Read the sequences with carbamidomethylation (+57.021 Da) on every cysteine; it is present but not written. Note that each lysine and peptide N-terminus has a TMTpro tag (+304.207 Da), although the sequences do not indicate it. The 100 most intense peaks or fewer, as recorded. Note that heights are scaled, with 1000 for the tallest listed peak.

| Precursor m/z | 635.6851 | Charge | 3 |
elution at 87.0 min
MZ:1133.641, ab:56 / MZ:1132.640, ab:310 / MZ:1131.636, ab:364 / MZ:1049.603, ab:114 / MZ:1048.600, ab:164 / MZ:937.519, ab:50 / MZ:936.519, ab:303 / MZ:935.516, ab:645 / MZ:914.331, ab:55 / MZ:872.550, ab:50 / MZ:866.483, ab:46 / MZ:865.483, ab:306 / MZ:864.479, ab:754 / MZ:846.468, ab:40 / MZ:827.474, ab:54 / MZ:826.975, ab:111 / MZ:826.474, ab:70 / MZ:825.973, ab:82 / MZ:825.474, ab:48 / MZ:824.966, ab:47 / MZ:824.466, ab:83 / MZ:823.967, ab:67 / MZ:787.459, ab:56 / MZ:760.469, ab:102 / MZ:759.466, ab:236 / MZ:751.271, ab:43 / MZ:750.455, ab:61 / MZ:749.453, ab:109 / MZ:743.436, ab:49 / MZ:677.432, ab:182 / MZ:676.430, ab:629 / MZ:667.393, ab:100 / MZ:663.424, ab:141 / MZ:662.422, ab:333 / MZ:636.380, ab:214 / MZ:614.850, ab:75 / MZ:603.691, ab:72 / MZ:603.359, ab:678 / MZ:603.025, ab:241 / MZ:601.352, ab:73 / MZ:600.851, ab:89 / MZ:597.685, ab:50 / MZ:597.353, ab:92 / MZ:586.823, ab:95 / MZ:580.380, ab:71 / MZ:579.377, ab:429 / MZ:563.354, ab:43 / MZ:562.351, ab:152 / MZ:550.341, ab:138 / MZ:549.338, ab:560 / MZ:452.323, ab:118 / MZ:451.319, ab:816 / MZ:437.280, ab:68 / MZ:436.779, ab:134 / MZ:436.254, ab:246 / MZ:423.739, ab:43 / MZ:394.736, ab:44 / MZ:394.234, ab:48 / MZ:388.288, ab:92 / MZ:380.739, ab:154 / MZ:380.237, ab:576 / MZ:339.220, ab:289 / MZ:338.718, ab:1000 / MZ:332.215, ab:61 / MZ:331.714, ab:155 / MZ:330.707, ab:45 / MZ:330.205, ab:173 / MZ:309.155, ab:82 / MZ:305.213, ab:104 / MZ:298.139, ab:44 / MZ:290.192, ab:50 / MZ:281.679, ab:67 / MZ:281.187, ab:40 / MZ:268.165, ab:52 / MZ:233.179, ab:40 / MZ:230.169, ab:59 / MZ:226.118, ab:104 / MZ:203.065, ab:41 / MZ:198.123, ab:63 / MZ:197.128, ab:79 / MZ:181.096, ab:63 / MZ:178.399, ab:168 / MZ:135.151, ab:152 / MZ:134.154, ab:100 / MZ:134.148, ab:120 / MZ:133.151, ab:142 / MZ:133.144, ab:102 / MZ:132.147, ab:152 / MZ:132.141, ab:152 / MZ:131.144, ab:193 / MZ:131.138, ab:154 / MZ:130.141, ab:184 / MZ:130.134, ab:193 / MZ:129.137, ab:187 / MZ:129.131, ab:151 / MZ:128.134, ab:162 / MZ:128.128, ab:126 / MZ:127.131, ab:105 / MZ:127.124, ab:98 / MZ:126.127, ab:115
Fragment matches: 451.319 is y1; 579.377 is y2; 290.192 is y2++; 676.430 is y3; 338.718 is y3++; 436.254 is b1; 549.338 is b2; 662.422 is b3; 749.453 is b4; 864.479 is b5; 935.516 is b6; 1048.600 is b7; 562.351 is y2-NH3; 281.679 is y2-NH3++; 330.205 is y3-NH3++; 759.466 is y4-H3PO4; 380.237 is y4-H3PO4++; 872.550 is y5-H3PO4; 436.779 is y5-H3PO4++; 846.468 is b5-H2O; 1131.636 is b8-H3PO4; 603.025 is p-H3PO4+++; 198.123 is internal-PQ-CO; 203.065 is internal-SD; 226.118 is internal-PQ; 305.213 is intact tag; 126.127 is tag reporter; 127.124 is tag reporter; 127.131 is tag reporter; 128.128 is tag reporter; 128.134 is tag reporter; 129.131 is tag reporter; 129.137 is tag reporter; 130.134 is tag reporter; 130.141 is tag reporter; 131.138 is tag reporter; 131.144 is tag reporter; 132.141 is tag reporter; 132.147 is tag reporter; 133.144 is tag reporter; 133.151 is tag reporter; 134.148 is tag reporter; 134.154 is tag reporter; 135.151 is tag reporter; 330.707 is y3-NH3++ 13C; 339.220 is y3++ 13C; 380.739 is y4-H3PO4++ 13C; 437.280 is y5-H3PO4++ 13C; 452.323 is y1 13C; 550.341 is b2 13C; 563.354 is y2-NH3 13C; 580.380 is y2 13C; 663.424 is b3 13C; 677.432 is y3 13C; 750.455 is b4 13C; 760.469 is y4-H3PO4 13C; 865.483 is b5 13C; 866.483 is b5 13C2; 936.519 is b6 13C; 937.519 is b6 13C2; 1049.603 is b7 13C; 1132.640 is b8-H3PO4 13C; 1133.641 is b8-H3PO4 13C2
Candidate peptides:
#1 MLLSDALT(ph)PQK: 0.99
Error: -0.2 ppm | Backbone bonds with an ion: 10 of 10 | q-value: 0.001 | Organism: Homo sapiens | Precursor neutral mass: 1904.033 Da

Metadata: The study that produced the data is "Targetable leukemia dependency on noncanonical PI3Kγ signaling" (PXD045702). The sample derives from Homo sapiens. The sample: extract: phosphopeptide enrichment (Fe-NTA). Protease for the digest: trypsin. The mass spectrometer used was Orbitrap Fusion Lumos, with HCD as the fragmentation method.